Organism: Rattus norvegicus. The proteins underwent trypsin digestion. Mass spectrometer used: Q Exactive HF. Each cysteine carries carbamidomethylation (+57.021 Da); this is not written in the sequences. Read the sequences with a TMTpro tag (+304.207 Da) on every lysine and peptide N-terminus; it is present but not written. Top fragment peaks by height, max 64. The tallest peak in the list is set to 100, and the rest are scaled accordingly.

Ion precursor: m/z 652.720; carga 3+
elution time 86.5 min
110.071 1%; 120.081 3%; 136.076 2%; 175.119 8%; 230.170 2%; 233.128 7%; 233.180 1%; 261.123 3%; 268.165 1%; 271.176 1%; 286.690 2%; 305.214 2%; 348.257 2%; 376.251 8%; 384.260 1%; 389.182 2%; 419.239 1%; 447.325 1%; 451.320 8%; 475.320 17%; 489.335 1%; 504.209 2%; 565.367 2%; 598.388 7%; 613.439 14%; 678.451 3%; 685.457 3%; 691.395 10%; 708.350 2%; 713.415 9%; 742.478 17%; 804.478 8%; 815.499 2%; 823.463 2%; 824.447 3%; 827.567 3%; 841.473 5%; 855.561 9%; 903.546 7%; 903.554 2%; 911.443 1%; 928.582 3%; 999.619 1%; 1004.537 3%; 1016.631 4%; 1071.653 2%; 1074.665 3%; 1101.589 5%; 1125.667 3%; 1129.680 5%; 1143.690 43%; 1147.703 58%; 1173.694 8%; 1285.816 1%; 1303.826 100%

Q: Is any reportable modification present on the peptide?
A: No, there is none to report.

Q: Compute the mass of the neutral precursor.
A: 1955.138 Da [(m/z − 1.00728) × 3].

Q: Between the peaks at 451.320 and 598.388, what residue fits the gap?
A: The difference is 147.068, which corresponds to phenylalanine (F), residue mass 147.068.

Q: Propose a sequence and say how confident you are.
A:
1) AVPLGLPYQDFK (prob. 0.99)

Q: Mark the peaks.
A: 475.32 is b(2), 742.48 is b(5), 713.42 is y(3), 855.56 is b(6), 376.25 is b(1), 451.32 is y(1), 598.39 is y(2), 841.47 is y(4), 1101.59 is y(6), 824.45 is y(4)-NH3, 685.46 is b(4), 120.08 is immonium F, 1004.54 is y(5), 827.57 is a(6), 136.08 is immonium Y, 389.18 is int(PYQ), 504.21 is int(PYQD), 305.21 is tag ion, 823.46 is y(4)-H2O, 348.26 is a(1), 447.33 is a(2), 268.17 is int(PLG)
Further peaks fit a co-eluting peptide: ALSDLVLLR (2+), giving 175.12 is y(1), 489.34 is b(2), 613.44 is y(5), 691.40 is b(4), 804.48 is b(5), 815.50 is y(7), 903.55 is b(6), 928.58 is y(8), 1016.63 is b(7)